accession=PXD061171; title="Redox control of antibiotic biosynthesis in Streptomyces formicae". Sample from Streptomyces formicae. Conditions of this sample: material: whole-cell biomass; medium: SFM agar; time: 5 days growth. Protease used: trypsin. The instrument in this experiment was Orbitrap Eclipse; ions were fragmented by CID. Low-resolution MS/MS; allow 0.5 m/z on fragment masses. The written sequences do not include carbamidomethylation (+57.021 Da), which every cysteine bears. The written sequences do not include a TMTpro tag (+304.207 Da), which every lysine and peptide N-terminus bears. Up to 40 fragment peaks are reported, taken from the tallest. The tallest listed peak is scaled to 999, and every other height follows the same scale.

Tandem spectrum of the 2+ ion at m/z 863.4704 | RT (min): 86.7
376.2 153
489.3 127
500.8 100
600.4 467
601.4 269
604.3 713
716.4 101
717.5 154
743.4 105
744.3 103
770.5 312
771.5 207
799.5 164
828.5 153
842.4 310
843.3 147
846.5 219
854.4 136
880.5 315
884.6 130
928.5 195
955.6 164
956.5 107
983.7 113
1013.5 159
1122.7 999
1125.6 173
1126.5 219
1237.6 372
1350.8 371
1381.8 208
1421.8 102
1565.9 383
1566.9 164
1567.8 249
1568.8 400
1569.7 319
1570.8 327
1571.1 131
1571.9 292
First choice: ALDLETAYAELGR 99%
Molecular formula: C70[13C]7H125N17[15N]2O25; Calculated monoisotopic mass: 1724.9270 Da; Precursor mass error: -0.4 ppm; Explained intensity: 40%; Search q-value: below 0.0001; Protein: ATPase component of ABC transporter (KY5_0005c, A0A291QNM4); Protein positions: 471-483; Species: Streptomyces formicae
Peaks accounted for: 376.2 -> b1; 489.3 -> b2; 604.3 -> b3; 717.5 -> b4; 828.5 -> b5-18; 846.5 -> b5; 854.4 -> precursor-18^2; 880.5 -> y8; 1122.7 -> y10; 1237.6 -> y11; 1350.8 -> y12; 1381.8 -> b10